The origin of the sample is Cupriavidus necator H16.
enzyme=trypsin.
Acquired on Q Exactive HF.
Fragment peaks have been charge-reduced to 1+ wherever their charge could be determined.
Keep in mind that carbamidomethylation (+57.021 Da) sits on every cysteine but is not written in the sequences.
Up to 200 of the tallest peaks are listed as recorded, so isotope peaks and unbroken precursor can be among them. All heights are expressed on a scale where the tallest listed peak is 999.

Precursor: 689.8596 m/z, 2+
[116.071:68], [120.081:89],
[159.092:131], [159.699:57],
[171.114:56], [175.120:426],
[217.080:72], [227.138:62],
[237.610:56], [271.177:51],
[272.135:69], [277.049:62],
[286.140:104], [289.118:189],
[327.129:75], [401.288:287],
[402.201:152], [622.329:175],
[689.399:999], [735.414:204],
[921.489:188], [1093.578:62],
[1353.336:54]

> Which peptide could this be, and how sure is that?
LGDTAWLSVFNR, almost certain, 99%

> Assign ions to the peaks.
y1 175.12 | y6 735.41 | y7 921.49 | y5 622.33 | W immonium 159.09 | b3 286.14 | F immonium 120.08 | internal DT 217.08 | y2-NH3 272.14 | y9 1093.58 | b2 171.11

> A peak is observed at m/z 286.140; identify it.
For m/z 286.140, the assignment is b3: the first 3 residues (LGD), charge 1+.

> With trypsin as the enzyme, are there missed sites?
Zero missed sites.